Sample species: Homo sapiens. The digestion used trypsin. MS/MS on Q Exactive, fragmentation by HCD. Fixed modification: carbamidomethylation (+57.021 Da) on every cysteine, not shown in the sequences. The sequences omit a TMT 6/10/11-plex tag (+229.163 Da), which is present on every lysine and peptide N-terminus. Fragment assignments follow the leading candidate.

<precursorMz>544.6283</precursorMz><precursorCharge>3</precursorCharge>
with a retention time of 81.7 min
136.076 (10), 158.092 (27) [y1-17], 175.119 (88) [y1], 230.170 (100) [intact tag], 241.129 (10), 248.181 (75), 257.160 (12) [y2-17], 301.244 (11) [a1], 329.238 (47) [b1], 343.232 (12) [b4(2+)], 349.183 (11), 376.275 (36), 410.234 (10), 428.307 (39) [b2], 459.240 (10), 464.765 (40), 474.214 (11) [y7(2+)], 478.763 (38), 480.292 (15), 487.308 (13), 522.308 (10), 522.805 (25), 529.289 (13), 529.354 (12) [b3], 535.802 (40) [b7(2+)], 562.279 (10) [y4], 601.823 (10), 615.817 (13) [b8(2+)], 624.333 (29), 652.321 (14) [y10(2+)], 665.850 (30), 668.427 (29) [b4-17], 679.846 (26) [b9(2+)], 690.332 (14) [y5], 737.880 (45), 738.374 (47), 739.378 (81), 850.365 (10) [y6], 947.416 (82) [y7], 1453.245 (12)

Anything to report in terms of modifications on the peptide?
Modifications to report: none.

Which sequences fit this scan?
{"VVTRPCQCQVR": "99%"}

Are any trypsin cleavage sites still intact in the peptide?
No site was missed.

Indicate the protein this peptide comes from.
Protein Wnt-9a (WNT9A, O14904), residues 334 to 344.

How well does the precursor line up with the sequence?
Calculation gives m/z 544.6272, hence an error of +2.0 ppm.